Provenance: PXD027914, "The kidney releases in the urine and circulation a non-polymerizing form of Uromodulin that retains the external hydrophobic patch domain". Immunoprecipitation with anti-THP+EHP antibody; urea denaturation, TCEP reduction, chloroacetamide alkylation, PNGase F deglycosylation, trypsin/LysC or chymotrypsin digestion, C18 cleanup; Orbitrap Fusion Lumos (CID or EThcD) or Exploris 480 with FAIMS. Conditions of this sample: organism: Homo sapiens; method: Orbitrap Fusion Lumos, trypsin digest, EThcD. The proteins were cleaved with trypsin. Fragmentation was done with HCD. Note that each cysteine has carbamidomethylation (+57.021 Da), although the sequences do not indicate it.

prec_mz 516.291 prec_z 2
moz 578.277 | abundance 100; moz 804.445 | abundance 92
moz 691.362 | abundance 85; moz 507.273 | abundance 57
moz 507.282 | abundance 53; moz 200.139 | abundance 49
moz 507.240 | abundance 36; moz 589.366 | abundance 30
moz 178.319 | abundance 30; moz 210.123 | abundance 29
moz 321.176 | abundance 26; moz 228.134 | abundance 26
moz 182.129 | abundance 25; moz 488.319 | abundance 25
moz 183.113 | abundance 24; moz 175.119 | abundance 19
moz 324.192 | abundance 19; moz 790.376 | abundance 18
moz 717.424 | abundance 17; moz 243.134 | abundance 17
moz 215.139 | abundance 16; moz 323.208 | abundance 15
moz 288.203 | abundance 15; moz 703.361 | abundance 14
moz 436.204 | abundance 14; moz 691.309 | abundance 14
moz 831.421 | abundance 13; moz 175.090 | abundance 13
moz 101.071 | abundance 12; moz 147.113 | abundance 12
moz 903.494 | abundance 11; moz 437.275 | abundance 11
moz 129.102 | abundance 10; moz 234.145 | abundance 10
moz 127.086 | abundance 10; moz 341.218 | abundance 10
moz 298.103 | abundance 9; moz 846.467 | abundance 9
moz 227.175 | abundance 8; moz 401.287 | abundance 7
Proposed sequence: QVILAADSSK
Confidence in the match: 50%
Other candidates: QVLLAADSSK - 50%
Identified fragments (top candidate): 578.277 [y_6] | 804.445 [y_8] | 691.362 [y_7] | 507.282 [p-H2O 2+] | 200.139 [a_2] | 507.240 [y_5] | 210.123 [b_2-H2O] | 321.176 [y_3] | 228.134 [b_2] | 324.192 [b_3-NH3] | 323.208 [b_3-H2O] | 436.204 [y_4] | 101.071 [a_1] | 147.113 [y_1] | 437.275 [b_4-NH3] | 129.102 [y_1-H2O] | 234.145 [y_2] | 341.218 [b_3] | 227.175 [internal IL]
Another precursor seems to contribute: QGEQTSLLR [z=2] - 175.119 [y_1] | 288.203 [y_2] | 401.287 [y_3] | 488.319 [y_4] | 589.366 [y_5] | 717.424 [y_6] | 846.467 [y_7] | 903.494 [y_8]